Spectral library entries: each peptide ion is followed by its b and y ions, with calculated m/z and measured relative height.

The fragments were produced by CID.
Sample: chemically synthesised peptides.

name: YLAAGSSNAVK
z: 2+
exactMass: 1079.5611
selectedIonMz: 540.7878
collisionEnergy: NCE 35
x: [277.155, 303.166, 348.192, 402.714, 419.229, 431.261, 459.256, 476.250, 518.293, 563.282, 605.325, 662.347, 733.384, 804.421, 835.394, 917.505, 934.463]
I: [58, 3, 38, 7, 23, 4, 2, 6, 8, 3, 14, 75, 54, 100, 2, 5, 7]
annotation: ["b2", "y6++", "b3", "y9++", "b4", "y4", "y10++", "b5", "y5", "b6", "y6", "y7", "y8", "y9", "b9", "y10", "b10"]

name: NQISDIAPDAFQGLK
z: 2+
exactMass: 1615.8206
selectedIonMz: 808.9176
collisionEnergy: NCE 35
x: [243.109, 317.218, 356.193, 443.225, 445.277, 558.252, 592.345, 663.382, 671.336, 687.867, 742.373, 751.896, 778.409, 875.462, 946.499, 1025.490, 1059.583, 1172.558, 1174.610, 1261.642, 1300.617, 1374.726, 1470.722]
I: [5, 1, 11, 2, 2, 7, 4, 3, 26, 1, 34, 2, 1, 100, 76, 2, 13, 2, 10, 31, 3, 13, 3]
annotation: ["b2", "y3", "b3", "b4", "y4", "b5", "y5", "y6", "b6", "y13++", "b7", "y14++", "y7", "y8", "y9", "b10", "y10", "b11", "y11", "y12", "b12", "y13", "b14"]

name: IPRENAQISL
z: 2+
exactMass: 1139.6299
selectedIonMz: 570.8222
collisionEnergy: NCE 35
x: [219.134, 332.218, 367.245, 405.217, 460.277, 461.759, 496.288, 505.275, 514.280, 610.331, 681.368, 809.426, 922.510, 930.500, 1009.543, 1027.553]
I: [48, 14, 3, 56, 5, 59, 67, 70, 28, 5, 12, 88, 100, 3, 5, 3]
annotation: ["y2", "y3", "b3", "b7++", "y4", "b8++", "b4", "b9++", "y9++", "b5", "b6", "b7", "b8", "y8", "b9", "y9"]

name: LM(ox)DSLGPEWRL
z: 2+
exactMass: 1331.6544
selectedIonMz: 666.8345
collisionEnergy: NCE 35
x: [261.127, 288.203, 350.692, 376.154, 379.203, 435.745, 463.186, 474.282, 479.261, 536.775, 576.270, 601.287, 603.325, 610.292, 633.291, 700.378, 730.344, 757.399, 859.387, 870.483, 957.515, 1045.466, 1072.542, 1201.567, 1219.578]
I: [9, 10, 1, 10, 2, 3, 11, 18, 3, 3, 22, 100, 2, 34, 16, 33, 2, 85, 9, 18, 14, 5, 32, 1, 2]
annotation: ["b2", "y2", "y5++", "b3", "y6++", "y7++", "b4", "y3", "y8++", "y9++", "b5", "b10++", "y4", "y10++", "b6", "y5", "b7", "y6", "b8", "y7", "y8", "b9", "y9", "b10", "y10"]

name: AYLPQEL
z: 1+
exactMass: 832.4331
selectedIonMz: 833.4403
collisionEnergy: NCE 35
x: [486.256, 573.303, 599.340, 702.346]
I: [100, 3, 17, 23]
annotation: ["y4", "b5", "y5", "b6"]

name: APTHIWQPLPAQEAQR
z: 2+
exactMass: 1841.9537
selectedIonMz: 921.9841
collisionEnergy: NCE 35
x: [407.204, 503.257, 520.288, 606.830, 631.316, 662.344, 670.859, 702.353, 706.367, 735.380, 770.899, 787.415, 799.406, 834.426, 837.939, 886.466, 912.490, 1009.543, 1044.562, 1137.601, 1141.615, 1212.652, 1323.680, 1340.711, 1436.765, 1469.754, 1540.791, 1573.823, 1668.849, 1674.871]
I: [4, 2, 18, 4, 2, 5, 1, 2, 17, 1, 3, 15, 30, 53, 9, 13, 68, 100, 20, 18, 3, 2, 65, 3, 9, 3, 2, 2, 4, 2]
annotation: ["b4", "y4", "b5", "b11++", "y5", "y11++", "b12++", "y6", "b6", "b13++", "b14++", "y13++", "y7", "b7", "y14++", "y15++", "y8", "y9", "b9", "y10", "b10", "b11", "y11", "b12", "y12", "b13", "b14", "y13", "b15", "y14"]

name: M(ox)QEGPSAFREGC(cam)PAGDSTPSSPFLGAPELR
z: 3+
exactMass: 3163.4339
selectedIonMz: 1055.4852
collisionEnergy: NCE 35
x: [405.144, 462.165, 500.285, 514.298, 543.801, 585.336, 635.843, 642.357, 683.779, 686.367, 717.287, 729.883, 755.441, 767.824, 787.396, 796.335, 815.907, 851.426, 853.849, 864.356, 897.365, 899.952, 902.509, 947.888, 979.967, 996.415, 999.562, 1008.478, 1020.457, 1039.931, 1083.447, 1086.594, 1131.973, 1149.499, 1151.050, 1173.626, 1205.507, 1206.521, 1224.584, 1260.103, 1262.049, 1270.679, 1290.560, 1303.619, 1326.079, 1352.145, 1366.551, 1371.727, 1374.605, 1380.656, 1439.126, 1445.177, 1458.759, 1495.668, 1534.641, 1573.786, 1630.807, 1706.690, 1798.897, 1894.769]
I: [4, 1, 1, 24, 2, 4, 21, 27, 5, 5, 2, 1, 12, 8, 2, 4, 5, 1, 21, 3, 10, 44, 7, 59, 7, 3, 49, 4, 7, 5, 17, 10, 3, 4, 8, 6, 8, 11, 14, 7, 17, 100, 6, 4, 30, 13, 24, 13, 2, 29, 6, 15, 13, 4, 5, 2, 5, 3, 4, 6]
annotation: ["b3", "b4", "y9++", "y4", "y10++", "y5", "y12++", "y6", "b12++", "y13++", "b7", "y14++", "y7", "b14++", "y15++", "b15++", "y16++", "y17++", "b16++", "b8", "b17++", "y18++", "y8", "b18++", "y19++", "b19++", "y9", "y20++", "b9", "b20++", "b21++", "y10", "b22++", "b10", "y22++", "y11", "b23++", "b11", "y23++", "y24++", "b24++", "y12", "b25++", "y25++", "b26++", "y26++", "b12", "y13", "b27++", "y27++", "b28++", "y28++", "y14", "b29++", "b14", "y15", "y16", "b16", "y18", "b18"]

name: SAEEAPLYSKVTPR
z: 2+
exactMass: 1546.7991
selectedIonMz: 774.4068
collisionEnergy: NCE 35
x: [272.172, 288.119, 373.219, 417.162, 425.743, 472.288, 488.199, 530.811, 566.330, 585.251, 600.383, 630.851, 687.415, 695.372, 698.336, 730.891, 850.478, 861.399, 948.431, 963.562, 1060.615, 1076.526, 1131.652, 1175.594, 1260.695, 1276.642]
I: [3, 3, 8, 5, 1, 6, 6, 22, 19, 1, 6, 8, 20, 15, 3, 2, 15, 5, 2, 4, 100, 1, 12, 7, 3, 5]
annotation: ["y2", "b3", "y3", "b4", "y7++", "y4", "b5", "y9++", "y10++", "b6", "y5", "y11++", "y6", "y12++", "b7", "y13++", "y7", "b8", "b9", "y8", "y9", "b10", "y10", "b11", "y11", "b12"]